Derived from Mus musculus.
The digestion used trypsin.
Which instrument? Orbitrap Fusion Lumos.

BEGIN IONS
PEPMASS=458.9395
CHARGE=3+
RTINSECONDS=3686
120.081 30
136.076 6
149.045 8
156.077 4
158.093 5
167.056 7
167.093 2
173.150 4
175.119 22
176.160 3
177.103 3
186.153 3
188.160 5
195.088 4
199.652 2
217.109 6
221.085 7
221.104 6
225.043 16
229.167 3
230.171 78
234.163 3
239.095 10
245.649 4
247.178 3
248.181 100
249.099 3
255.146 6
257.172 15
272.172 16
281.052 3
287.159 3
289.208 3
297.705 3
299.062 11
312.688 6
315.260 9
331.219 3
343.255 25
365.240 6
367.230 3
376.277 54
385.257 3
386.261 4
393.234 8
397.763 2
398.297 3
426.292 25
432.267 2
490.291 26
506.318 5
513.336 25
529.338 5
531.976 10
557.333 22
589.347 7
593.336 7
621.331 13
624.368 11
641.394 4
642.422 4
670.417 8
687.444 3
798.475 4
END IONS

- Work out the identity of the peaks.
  {"tag ion": 230.171, "y2++": 257.172, "y3-NH3++": 312.688, "a1": 315.260, "b1": 343.255, "y1": 376.277, "b2-CH4SO": 426.292, "b2": 490.291, "y2": 513.336, "b3-CH4SO": 557.333, "a3": 593.336, "b3": 621.331, "y3-NH3": 624.368, "y3": 641.394, "b4-CH4SO": 670.417, "b5-CH4SO": 798.475}

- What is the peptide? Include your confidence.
  [TMT6plex]-LM[Oxidation]MLQHK[TMT6plex] - 99%

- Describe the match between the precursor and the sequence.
  Taking 458.9382 as the calculated m/z, the error equals +2.7 ppm.

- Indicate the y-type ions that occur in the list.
  y1, y2 and y3.

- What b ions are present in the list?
  b1, b2 and b3.

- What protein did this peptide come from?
  Kinesin-like protein KIF21A (Kif21a, Q9QXL2), residues 684 to 690.